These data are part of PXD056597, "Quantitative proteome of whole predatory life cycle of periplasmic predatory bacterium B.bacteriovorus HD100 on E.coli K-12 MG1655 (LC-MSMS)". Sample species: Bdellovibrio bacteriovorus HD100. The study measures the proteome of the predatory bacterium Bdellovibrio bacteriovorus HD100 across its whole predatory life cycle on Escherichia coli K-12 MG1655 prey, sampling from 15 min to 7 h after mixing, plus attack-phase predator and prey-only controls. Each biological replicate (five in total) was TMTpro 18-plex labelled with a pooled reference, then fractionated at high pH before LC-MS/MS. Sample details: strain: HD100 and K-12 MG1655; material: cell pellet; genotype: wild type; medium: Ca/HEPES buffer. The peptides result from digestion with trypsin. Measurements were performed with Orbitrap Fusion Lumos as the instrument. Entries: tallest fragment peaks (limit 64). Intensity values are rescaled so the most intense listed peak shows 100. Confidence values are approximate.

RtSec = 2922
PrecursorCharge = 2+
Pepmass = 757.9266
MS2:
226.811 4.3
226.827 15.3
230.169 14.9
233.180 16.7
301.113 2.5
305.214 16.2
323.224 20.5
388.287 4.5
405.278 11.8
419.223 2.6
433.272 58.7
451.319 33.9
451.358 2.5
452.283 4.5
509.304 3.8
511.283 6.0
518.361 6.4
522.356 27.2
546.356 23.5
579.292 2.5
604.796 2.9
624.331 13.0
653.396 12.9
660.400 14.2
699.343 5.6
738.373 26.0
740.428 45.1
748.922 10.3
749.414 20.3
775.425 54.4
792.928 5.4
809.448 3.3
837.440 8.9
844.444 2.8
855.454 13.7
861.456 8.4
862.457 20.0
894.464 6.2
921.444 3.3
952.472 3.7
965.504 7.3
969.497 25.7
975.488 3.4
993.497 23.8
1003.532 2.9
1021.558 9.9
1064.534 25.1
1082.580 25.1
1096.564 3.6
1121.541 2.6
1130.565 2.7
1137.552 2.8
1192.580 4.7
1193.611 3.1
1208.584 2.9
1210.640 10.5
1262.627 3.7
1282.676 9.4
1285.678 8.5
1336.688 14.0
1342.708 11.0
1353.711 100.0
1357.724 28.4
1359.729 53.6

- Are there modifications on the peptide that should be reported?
  Yes (a TMTpro tag on the N-terminus and a TMTpro tag on K8).

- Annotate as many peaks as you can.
  305.214: intact tag, 405.278: a1, 419.223: y5-H2O 2+, 433.272: b1, 451.319: y1, 518.361: a2, 522.356: y2, 546.356: b2, 653.396: y3, 660.400: b3, 740.428: y4, 748.922: precursor-H2O 2+, 749.414: precursor-NH3 2+, 775.425: b4, 837.440: y5-H2O, 844.444: b5-H2O, 855.454: y5, 862.457: b5, 952.472: y6-NH3, 965.504: a6, 969.497: y6, 975.488: b6-H2O, 993.497: b6, 1064.534: b7, 1082.580: y7

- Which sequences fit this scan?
  [+304.2071]-QINDSMAK[+304.2071] - confident

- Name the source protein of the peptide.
  Flagellin (fliC5, Q6H8R3), residues 24 to 31 (not unique: other genes encoding it, 1).

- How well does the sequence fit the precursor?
  The m/z should be 757.9283 in theory, so the error is -2.2 ppm.

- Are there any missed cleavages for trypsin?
  None present.

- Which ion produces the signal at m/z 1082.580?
  The peak at m/z 1082.580 comes from y7, that is, the last 7 residues (INDSMAK), charge 1+.